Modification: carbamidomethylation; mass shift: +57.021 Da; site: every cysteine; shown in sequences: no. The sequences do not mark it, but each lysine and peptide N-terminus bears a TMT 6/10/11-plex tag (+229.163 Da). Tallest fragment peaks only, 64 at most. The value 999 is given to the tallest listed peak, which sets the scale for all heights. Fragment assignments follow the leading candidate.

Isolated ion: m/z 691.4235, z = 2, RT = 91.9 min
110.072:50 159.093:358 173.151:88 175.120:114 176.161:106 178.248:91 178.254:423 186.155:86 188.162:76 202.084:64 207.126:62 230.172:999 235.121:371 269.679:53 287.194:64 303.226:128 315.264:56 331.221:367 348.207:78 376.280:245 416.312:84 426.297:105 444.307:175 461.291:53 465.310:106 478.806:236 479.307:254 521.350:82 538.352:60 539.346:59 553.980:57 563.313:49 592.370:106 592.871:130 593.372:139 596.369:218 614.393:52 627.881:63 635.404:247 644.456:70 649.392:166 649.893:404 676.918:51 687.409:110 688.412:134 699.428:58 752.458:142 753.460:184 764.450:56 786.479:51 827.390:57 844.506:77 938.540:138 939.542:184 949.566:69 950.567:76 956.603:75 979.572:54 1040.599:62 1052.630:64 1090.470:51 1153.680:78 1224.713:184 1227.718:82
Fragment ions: 376.280 y1+, 539.346 y2+, 596.369 y3+, 752.458 y5+, 938.540 y6+, 331.221 b1+, 444.307 b2+, 687.409 b4+, 786.479 b5+, 426.297 b2-H2O+, 303.226 a1+, 416.312 a2+, 159.093 W immonium, 230.172 whole tag
Best match: TIWGVGYK (secure)
Chemical formula: C61[13C]8H106N12[15N]2O15; Theoretical neutral mass: 1380.8171 Da; Precursor mass error: +11.1 ppm; Explained intensity: 36%; Cleavages seen: 7 of 7; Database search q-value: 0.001; From protein: Stage 0 sporulation protein A homolog (Dhaf_2286, B8FSV6); Organism: Desulfitobacterium hafniense; Residues the ladder does not order: none

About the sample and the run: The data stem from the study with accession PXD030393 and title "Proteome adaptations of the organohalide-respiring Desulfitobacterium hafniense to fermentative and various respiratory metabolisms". Sample from Desulfitobacterium hafniense DCB-2. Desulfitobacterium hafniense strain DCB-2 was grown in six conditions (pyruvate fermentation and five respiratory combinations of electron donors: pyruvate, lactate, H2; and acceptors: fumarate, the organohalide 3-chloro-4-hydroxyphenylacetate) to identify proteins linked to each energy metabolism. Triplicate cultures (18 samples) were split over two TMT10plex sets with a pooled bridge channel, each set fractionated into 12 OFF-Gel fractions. Experimental condition: strain: DCB-2; material: cells; extract: OFF-Gel peptide fraction; fraction: 12. Enzyme: trypsin. Instrument: Orbitrap Fusion Lumos (fragmentation by HCD).